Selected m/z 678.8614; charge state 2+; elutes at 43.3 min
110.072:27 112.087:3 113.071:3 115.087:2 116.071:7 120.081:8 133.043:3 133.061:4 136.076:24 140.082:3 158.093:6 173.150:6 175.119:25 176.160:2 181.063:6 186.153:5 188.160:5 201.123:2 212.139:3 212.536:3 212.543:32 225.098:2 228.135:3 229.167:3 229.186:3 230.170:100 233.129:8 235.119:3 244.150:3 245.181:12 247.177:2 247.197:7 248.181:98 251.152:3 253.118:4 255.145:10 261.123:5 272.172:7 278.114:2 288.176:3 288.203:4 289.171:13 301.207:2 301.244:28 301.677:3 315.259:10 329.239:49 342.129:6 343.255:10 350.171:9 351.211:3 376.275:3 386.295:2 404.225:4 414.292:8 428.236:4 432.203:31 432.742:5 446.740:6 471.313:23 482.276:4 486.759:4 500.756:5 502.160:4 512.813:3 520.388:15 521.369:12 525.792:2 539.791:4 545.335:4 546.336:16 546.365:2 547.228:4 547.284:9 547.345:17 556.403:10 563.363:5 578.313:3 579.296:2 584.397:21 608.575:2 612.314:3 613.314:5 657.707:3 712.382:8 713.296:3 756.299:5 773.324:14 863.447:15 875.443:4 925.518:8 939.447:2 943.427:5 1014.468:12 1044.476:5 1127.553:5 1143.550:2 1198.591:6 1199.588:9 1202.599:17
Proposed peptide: [+229.1629]-LAGIPEDC[+57.0215]PR, secure, 99%
Calculated mass: 1355.7070 Da
Mass error: +0.9 ppm
Matched intensity: 34%
Cleavages seen: 8 of 9
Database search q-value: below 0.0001
From protein: DUF3038 domain-containing protein (Synpcc7942_2455, Q31KD4)
Residues: 31-40
Organism: Synechococcus elongatus
Precursor neutral mass: 1355.708 Da
Order not shown by the fragments: P5-E6
Identified fragments:
175.119	y1
272.172	y2
432.203	y3
547.228	y4
773.324	y6
943.427	y8
1014.468	y9
343.255	b1
414.292	b2
471.313	b3
584.397	b4
925.518	b7
158.093	y1-NH3
255.145	y2-NH3
756.299	y6-NH3
315.259	a1
386.295	a2
556.403	a4
342.129	int PED
502.160	int PEDC[+57.0215]
112.087	Imm-R-NH3
133.043	Imm-C(cam)
230.170	whole tag

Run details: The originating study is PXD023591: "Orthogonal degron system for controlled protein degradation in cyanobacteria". The origin of the sample is Synechococcus elongatus PCC 7942 = FACHB-805. Recorded for this sample: strain: PCC 7942; method: TMT labelling, nanoLC-MS/MS Q Exactive HF-X, HCD DDA; mixed conditions: uninduced, 2 h induced, 4 h induced degron system (3 replicates each). The proteins underwent trypsin digestion.